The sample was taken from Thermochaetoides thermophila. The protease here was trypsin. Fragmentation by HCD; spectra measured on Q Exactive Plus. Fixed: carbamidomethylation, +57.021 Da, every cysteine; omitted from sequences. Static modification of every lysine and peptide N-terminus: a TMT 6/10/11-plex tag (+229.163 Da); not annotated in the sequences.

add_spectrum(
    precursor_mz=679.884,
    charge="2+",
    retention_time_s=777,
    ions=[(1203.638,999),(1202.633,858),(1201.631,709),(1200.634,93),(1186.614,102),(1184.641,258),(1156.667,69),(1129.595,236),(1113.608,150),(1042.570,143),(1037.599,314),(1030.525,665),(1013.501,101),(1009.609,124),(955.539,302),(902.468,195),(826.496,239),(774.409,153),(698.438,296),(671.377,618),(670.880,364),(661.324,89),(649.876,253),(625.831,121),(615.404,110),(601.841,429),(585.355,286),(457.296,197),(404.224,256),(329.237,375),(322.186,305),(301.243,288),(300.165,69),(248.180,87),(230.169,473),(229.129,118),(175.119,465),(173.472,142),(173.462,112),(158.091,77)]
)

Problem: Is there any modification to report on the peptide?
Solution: No modifications to list.

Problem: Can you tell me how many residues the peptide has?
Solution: Residues: 10.

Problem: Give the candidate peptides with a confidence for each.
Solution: VQQLQESAAR
Estimated confidence: high
Lower-ranked matches: -

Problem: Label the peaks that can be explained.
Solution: y1-NH3 158.09, y1 175.12, y2-NH3 229.13, whole tag 230.17, y3-NH3 300.17, a1 301.24, b1 329.24, y4 404.22, b2 457.30, b3 585.36, y6 661.32, precursor-H2O++ 670.88, b4 698.44, y7 774.41, b5 826.50, y8 902.47, b6 955.54, y9-NH3 1013.50, y9 1030.53, b7 1042.57, b8 1113.61, b9 1184.64

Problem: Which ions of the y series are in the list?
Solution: y1, y4, y6, y7, y8 and y9.